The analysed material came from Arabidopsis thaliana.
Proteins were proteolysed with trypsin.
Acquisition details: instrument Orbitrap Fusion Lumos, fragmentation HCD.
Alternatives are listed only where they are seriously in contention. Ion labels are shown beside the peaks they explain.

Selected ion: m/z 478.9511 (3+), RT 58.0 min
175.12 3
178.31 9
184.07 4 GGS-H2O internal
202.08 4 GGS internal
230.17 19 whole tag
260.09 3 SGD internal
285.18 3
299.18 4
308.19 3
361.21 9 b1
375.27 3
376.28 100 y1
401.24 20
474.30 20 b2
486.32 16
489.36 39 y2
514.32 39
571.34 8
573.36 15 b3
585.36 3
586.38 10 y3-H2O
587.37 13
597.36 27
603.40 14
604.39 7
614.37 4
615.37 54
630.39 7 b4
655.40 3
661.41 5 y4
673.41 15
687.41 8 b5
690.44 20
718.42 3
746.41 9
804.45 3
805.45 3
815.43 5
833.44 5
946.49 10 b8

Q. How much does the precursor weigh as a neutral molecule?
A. The value is 1433.831 Da, the product of (m/z − 1.00728) and 3.

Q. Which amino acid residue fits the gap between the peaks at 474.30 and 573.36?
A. A gap of 99.06 fits valine (V), residue mass 99.07.

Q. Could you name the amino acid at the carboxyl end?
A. Lysine (K).

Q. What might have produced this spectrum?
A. (tmt)-MLVGGSGDIK(tmt)
Conf.: near certain, 99%

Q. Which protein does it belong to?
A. T-complex protein 1 subunit zeta 1 (CCT6A, Q9M888), residues 45 to 54 (other genes whose proteins hold it: 3).

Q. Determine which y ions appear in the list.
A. y1, y2 and y4.

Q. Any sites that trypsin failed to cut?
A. The peptide contains none.

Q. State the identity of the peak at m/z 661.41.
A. The peak at m/z 661.41 is y4: the last 4 residues (GDIK), charge 1+.